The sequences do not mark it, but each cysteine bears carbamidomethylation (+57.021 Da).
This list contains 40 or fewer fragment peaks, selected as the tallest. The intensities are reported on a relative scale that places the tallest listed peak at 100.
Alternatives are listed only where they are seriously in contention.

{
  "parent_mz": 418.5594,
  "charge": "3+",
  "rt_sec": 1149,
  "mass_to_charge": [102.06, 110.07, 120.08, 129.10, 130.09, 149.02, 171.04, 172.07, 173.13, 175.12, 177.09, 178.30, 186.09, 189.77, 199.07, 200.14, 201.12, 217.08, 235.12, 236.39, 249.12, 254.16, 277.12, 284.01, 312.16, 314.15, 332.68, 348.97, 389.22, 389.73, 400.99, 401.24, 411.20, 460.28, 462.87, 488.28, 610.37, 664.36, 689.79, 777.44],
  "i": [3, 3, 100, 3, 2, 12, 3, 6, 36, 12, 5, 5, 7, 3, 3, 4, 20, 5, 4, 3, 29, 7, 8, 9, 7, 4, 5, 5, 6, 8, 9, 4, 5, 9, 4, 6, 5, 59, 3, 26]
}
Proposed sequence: FESILPRPHAS
ID confidence: confident, 99%
Lower-ranked matches: none found
PTMs: none | Chemical formula: C57H88N16O16 | Theoretical neutral mass: 1252.6564 Da | Error: -0.0 ppm | Cleavages seen: 6 of 10 | From protein: ATP-dependent RNA helicase A (DHX9, Q08211) | Protein positions: 475-485 | Neutral mass: 1252.656 Da
Peak identities: 102.06 (imm E), 110.07 (imm H), 120.08 (imm F), 173.13 (int. SI-CO), 177.09 (y2), 199.07 (int. ES-H2O), 201.12 (int. SI), 217.08 (int. ES), 235.12 (int. PH), 249.12 (a2), 254.16 (int. PR), 277.12 (b2), 314.15 (y3), 332.68 (y6 2+), 389.22 (y7 2+), 411.20 (y4), 488.28 (int. PRPH), 664.36 (y6), 777.44 (y7)

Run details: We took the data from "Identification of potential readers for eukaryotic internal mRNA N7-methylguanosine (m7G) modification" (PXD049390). Derived from Homo sapiens. Sample conditions: strain: HepG2; material: cell lysate; extract: biotinylated RNA probe streptavidin pull-down; fraction: gel band 02. Proteins were proteolysed with trypsin. Tandem mass spectra were obtained on Orbitrap Fusion Lumos.